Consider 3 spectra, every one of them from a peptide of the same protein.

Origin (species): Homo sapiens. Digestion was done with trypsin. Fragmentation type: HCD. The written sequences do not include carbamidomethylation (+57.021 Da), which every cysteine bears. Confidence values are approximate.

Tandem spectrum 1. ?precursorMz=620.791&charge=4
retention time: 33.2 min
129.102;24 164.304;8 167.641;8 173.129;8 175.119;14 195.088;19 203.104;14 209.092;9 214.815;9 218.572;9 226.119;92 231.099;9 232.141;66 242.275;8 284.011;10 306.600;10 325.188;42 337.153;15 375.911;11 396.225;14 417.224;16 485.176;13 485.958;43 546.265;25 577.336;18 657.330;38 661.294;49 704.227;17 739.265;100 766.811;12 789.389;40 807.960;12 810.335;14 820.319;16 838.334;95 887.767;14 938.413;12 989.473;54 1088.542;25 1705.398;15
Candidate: GHEENGDVVTEPQVAEKN[Deamidated]EANGR, probability 0.95
Explained peaks:
129.102;24[?] 164.304;8[?] 167.641;8[?] 173.129;8[?] 175.119;14[y1] 195.088;19[b2] 203.104;14[int TE-CO] 209.092;9[?] 214.815;9[?] 218.572;9[?] 226.119;92[int PQ] 231.099;9[int TE] 232.141;66[y2] 242.275;8[?] 284.011;10[?] 306.600;10[?] 325.188;42[int PQV] 337.153;15[?] 375.911;11[?] 396.225;14[int PQVA] 417.224;16[y4] 485.176;13[?] 485.958;43[?] 546.265;25[y5] 577.336;18[?] 657.330;38[y12(2+)] 661.294;49[y6] 704.227;17[?] 739.265;100[b7] 766.811;12[?] 789.389;40[y7] 807.960;12[?] 810.335;14[?] 820.319;16[b8-H2O] 838.334;95[b8] 887.767;14[?] 938.413;12[?] 989.473;54[y9] 1088.542;25[y10] 1705.398;15[?]

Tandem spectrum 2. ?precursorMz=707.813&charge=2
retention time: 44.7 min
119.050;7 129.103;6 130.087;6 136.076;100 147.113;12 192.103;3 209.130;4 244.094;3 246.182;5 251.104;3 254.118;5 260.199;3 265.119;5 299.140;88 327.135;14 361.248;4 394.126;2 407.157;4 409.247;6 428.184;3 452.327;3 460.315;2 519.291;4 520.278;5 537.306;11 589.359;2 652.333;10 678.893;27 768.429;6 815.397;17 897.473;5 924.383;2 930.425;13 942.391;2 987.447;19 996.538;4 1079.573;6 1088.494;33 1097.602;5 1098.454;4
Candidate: YYTGN[Deamidated]YDQYVK, probability 0.99
Explained peaks:
119.050;7[?] 129.103;6[y1-H2O] 130.087;6[y1-NH3] 136.076;100[Y immonium] 147.113;12[y1] 192.103;3[?] 209.130;4[?] 244.094;3[int DQ] 246.182;5[y2] 251.104;3[?] 254.118;5[?] 260.199;3[?] 265.119;5[int YT] 299.140;88[a2] 327.135;14[b2] 361.248;4[?] 394.126;2[int N[Deamidated]YD] 407.157;4[int YDQ] 409.247;6[y3] 428.184;3[b3] 452.327;3[?] 460.315;2[?] 519.291;4[y4-H2O] 520.278;5[y4-NH3] 537.306;11[y4] 589.359;2[?] 652.333;10[y5] 678.893;27[?] 768.429;6[?] 815.397;17[y6] 897.473;5[?] 924.383;2[?] 930.425;13[y7] 942.391;2[?] 987.447;19[y8] 996.538;4[?] 1079.573;6[?] 1088.494;33[y9] 1097.602;5[?] 1098.454;4[?]

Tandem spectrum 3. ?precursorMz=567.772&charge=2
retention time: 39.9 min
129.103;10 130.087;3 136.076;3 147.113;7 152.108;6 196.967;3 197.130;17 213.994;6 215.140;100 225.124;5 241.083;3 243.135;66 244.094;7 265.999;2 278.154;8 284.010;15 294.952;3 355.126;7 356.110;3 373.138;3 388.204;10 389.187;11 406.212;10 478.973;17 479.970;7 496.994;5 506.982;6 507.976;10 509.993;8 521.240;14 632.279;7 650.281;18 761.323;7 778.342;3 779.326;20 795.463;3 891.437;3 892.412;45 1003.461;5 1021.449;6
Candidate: LELEEN[Deamidated]QMK, probability 0.99
Explained peaks:
129.103;10[y1-H2O] 130.087;3[y1-NH3] 136.076;3[?] 147.113;7[y1] 152.108;6[?] 196.967;3[?] 197.130;17[?] 213.994;6[?] 215.140;100[a2] 225.124;5[b2-H2O] 241.083;3[?] 243.135;66[b2] 244.094;7[int N[Deamidated]Q] 265.999;2[?] 278.154;8[y2] 284.010;15[?] 294.952;3[?] 355.126;7[int EN[Deamidated]Q-H2O] 356.110;3[?] 373.138;3[int EN[Deamidated]Q] 388.204;10[y3-H2O] 389.187;11[y3-NH3] 406.212;10[y3] 478.973;17[?] 479.970;7[?] 496.994;5[?] 506.982;6[?] 507.976;10[?] 509.993;8[?] 521.240;14[y4] 632.279;7[y5-H2O] 650.281;18[y5] 761.323;7[y6-H2O] 778.342;3[?] 779.326;20[y6] 795.463;3[?] 891.437;3[?] 892.412;45[y7] 1003.461;5[?] 1021.449;6[y8]

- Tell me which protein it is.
  ATP-binding cassette sub-family F member 2 (ABCF2, Q9UG63).

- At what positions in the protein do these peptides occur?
  GHEENGDVVTEPQVAEKNEANGR (26-48), YYTGNYDQYVK (305-315), LELEENQMK (318-326).

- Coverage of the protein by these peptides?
  Residue count: 43 covered of 623 total (7%).